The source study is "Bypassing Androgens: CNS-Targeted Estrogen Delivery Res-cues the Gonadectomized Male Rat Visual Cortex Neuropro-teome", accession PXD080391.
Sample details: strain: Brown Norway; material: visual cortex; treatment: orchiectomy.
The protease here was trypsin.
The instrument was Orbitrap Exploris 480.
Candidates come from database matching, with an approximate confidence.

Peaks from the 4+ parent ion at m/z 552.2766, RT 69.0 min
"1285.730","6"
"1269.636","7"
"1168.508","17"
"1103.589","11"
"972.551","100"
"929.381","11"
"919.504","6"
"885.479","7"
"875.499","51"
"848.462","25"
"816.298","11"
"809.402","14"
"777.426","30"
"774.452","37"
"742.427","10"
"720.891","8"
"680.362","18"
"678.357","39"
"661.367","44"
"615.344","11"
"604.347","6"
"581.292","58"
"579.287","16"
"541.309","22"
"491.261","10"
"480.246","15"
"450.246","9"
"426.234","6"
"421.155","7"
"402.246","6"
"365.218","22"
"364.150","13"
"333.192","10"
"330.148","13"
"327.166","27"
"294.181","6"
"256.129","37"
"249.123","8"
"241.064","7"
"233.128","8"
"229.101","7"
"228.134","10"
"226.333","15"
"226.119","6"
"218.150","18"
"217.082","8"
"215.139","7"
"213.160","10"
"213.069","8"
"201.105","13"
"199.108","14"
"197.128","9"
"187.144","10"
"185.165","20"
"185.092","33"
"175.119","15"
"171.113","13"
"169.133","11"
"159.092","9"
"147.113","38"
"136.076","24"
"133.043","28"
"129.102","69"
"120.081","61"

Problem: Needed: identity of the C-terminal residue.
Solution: Lysine (K)

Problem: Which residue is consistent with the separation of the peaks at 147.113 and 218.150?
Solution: The spacing comes out at 71.037. That corresponds to alanine (A), residue mass 71.037.

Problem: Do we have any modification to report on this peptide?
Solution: Yes. To be listed: carbamidomethylation on C1.

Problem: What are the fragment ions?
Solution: y1 +K at 147.113, y2 +A at 218.150, y3 +F at 365.218, y4 +D at 480.246, y5 +T at 581.292, y6 +V at 680.362, y7 +E at 809.402, b3 +C(cam)PY at 421.155, b6 +EEH at 816.298, b7 +I at 929.381, b10 +KLV at 1269.636, y1-H2O at 129.102, a1 at 133.043, int(TDF) at 364.150, immonium F at 120.081, immonium Y at 136.076

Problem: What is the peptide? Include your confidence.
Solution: C(cam)PYEEHIKLVQEVTDFAK [99%]

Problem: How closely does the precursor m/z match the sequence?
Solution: m/z (calc) = 552.2767; error = -0.1 ppm.

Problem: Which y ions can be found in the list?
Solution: y1, y2, y3, y4, y5, y6 and y7.

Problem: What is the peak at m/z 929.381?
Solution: The m/z 929.381 peak is b7, meaning the first 7 residues (CPYEEHI), charge 1+.

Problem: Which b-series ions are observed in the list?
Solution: b3, b6, b7 and b10.